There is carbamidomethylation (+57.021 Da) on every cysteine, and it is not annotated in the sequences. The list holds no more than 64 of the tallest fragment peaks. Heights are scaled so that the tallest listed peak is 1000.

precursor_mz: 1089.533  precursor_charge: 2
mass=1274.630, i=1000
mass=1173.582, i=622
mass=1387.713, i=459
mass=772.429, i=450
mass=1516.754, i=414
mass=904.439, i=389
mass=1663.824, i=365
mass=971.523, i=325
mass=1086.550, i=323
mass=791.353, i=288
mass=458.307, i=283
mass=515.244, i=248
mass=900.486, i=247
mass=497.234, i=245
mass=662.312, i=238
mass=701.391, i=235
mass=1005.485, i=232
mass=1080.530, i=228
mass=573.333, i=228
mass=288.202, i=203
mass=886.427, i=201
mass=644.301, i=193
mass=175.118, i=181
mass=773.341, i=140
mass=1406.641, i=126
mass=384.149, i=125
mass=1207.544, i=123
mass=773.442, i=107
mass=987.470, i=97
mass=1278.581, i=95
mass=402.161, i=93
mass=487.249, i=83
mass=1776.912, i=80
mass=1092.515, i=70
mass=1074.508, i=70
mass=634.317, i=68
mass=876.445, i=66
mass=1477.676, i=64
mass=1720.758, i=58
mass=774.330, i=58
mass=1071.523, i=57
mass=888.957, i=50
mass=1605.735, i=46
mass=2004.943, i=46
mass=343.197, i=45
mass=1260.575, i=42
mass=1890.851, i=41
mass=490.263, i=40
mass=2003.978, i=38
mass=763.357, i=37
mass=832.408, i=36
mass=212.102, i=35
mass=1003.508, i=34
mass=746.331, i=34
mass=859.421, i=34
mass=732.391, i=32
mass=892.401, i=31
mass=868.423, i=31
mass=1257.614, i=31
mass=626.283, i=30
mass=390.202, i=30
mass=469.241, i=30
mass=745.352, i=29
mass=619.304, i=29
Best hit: GDGTALFEITSDAQAQDGIIR (0.99)
Bond coverage: 16 of 20
Observed mass: 2177.051 Da
Annotated peaks:
175.118	y1
288.202	y2
343.197	int(GTAL)
384.149	b5-H2O
390.202	int(LFE)
402.161	b5
458.307	y4
487.249	a6
497.234	b6-H2O
515.244	b6
573.333	y5
634.317	a7
644.301	b7-H2O
662.312	b7
701.391	y6
763.357	a8
772.429	y7
773.341	b8-H2O
791.353	b8
832.408	y15(2+)
876.445	a9
886.427	b9-H2O
888.957	y16(2+)
900.486	y8
904.439	b9
971.523	y9
987.470	b10-H2O
1003.508	y19(2+)
1005.485	b10
1074.508	b11-H2O
1080.530	p-H2O(2+)
1086.550	y10
1092.515	b11
1173.582	y11
1207.544	b12
1257.614	y12-NH3
1260.575	b13-H2O
1274.630	y12
1278.581	b13
1387.713	y13
1406.641	b14
1477.676	b15
1516.754	y14
1605.735	b16
1663.824	y15
1720.758	b17
1776.912	y16
1890.851	b19

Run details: Source organism: Homo sapiens. The fragmentation method was HCD.